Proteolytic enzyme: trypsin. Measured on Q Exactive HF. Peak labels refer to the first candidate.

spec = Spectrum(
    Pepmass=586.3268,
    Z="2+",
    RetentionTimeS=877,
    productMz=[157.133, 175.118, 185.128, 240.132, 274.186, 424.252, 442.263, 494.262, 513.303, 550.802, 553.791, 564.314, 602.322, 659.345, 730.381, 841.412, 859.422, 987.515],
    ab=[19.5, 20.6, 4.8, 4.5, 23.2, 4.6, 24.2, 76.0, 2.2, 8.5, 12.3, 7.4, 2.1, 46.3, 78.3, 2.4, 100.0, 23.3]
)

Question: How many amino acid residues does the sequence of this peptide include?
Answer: Peptide length = 11 residues.

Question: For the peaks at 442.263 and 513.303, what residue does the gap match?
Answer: For a gap of 71.040, the match is alanine (A), with residue mass 71.037.

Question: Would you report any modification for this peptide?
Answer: No reportable modification.

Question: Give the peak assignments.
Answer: 157.133: a2, 175.118: y1, 185.128: b2, 274.186: y2, 424.252: b4-H2O, 442.263: b4, 494.262: y9^2, 513.303: b5, 550.802: y10^2, 602.322: y5, 659.345: y6, 730.381: y7, 841.412: y8-H2O, 859.422: y8, 987.515: y9

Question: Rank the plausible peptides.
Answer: ALKEAGAQEVR (prob. 99%)

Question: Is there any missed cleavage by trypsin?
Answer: 1 left uncut: after K3.